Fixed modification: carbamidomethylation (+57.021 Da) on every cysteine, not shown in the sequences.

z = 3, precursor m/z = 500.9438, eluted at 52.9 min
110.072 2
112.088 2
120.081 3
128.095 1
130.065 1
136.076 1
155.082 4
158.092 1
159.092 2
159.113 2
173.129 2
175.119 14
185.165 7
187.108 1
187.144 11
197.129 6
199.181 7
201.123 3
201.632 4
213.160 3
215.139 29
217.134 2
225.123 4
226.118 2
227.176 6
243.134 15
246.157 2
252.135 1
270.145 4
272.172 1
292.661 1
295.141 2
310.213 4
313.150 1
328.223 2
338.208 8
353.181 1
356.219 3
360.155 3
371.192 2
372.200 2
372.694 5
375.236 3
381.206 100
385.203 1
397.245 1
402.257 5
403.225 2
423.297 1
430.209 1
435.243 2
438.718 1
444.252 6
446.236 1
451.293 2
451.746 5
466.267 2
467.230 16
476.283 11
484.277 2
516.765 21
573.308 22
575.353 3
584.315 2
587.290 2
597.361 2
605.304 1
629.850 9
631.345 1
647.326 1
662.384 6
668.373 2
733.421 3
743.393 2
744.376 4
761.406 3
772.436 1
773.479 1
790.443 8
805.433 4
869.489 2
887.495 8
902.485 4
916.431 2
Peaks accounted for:
175.12: y1 +R
402.26: y3 +AR
201.63: y3++
761.41: y6 +PFD
381.21: y6++
438.72: y7++ +D
467.23: y8++ +G
516.77: y9++ +V
573.31: y10++ +L
629.85: y11++ +I
243.13: b2 +EL
356.22: b3 +I
158.09: y1-NH3
647.33: y5-NH3
743.39: y6-H2O
744.38: y6-NH3
372.20: y6-H2O++
372.69: y6-NH3++
430.21: y7-NH3++
916.43: y8-NH3
225.12: b2-H2O
338.21: b3-H2O
451.29: b4-H2O
215.14: a2
328.22: a3
185.17: int. LV-CO
199.18: int. LI-CO
213.16: int. LV
227.18: int. LI
360.16: int. DPF
587.29: int. PFDAR
112.09: imm(R-NH3)
120.08: imm(F)
Assignment: ELILVGDPFDARR, probability 99%
Modified residues: none
Formula: C67H109N19O20
Mass error: -0.0 ppm
Bonds covered: 8 of 12
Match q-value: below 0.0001
Taxon: Frankia alni
Measured neutral mass: 1499.810 Da
Order taken from the database: E1-L2, P8-D10, A11-R12
Likely also present: TLLSSIPGASVTSIR (3+), giving y3 375.24, y4 476.28, y5 575.35, y6 662.38, y7 733.42, y8 790.44, y9 887.50

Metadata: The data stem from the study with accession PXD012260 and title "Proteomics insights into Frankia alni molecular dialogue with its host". The biological source of the sample is Frankia alni ACN14a. Sample details: strain: ACN14a. Protease for the digest: trypsin. These spectra were measured on Q Exactive.